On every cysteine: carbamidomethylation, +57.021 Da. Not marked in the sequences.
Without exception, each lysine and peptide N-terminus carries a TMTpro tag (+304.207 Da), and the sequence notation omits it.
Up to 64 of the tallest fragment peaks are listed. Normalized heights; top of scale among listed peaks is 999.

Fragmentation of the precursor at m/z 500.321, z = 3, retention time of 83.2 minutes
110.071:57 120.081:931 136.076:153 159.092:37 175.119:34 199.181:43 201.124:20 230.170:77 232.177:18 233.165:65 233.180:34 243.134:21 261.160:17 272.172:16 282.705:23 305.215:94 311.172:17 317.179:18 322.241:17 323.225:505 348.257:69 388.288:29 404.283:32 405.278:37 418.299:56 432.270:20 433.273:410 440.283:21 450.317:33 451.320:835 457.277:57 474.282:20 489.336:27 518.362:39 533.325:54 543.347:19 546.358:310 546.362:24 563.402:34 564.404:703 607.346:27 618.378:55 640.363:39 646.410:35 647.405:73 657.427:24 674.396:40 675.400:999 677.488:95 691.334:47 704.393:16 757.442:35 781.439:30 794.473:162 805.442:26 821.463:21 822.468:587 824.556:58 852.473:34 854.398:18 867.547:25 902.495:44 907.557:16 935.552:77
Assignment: QIEFIIK
Estimated confidence: 99%
Could also be: none close
PTMs: only the fixed ones | Theoretical neutral mass: 1497.9416 Da | Matched intensity: 73% | Cleavages seen: 6 of 6 | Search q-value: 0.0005 | Neutral mass: 1497.941 Da | Residues whose order the peaks leave open: none
Fragment assignments: 120.081 is immonium F; 233.165 is int(FI-CO); 243.134 is int(IE); 261.160 is int(FI); 282.705 is y2^2; 305.215 is cleaved tag; 405.278 is a1; 433.273 is b1; 451.320 is y1; 518.362 is a2; 546.358 is b2; 564.404 is y2; 647.405 is a3; 675.400 is b3; 677.488 is y3; 794.473 is a4; 805.442 is b4-NH3; 822.468 is b4; 824.556 is y4; 907.557 is a5; 935.552 is b5

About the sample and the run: Sample organism: Rattus norvegicus. Experimental condition: material: hippocampus; time: young adult (8 weeks old at start); tmt mix: ethanol gavage and water gavage rats; fraction: 12. The protease used was trypsin. Tandem mass spectra were obtained on Q Exactive HF.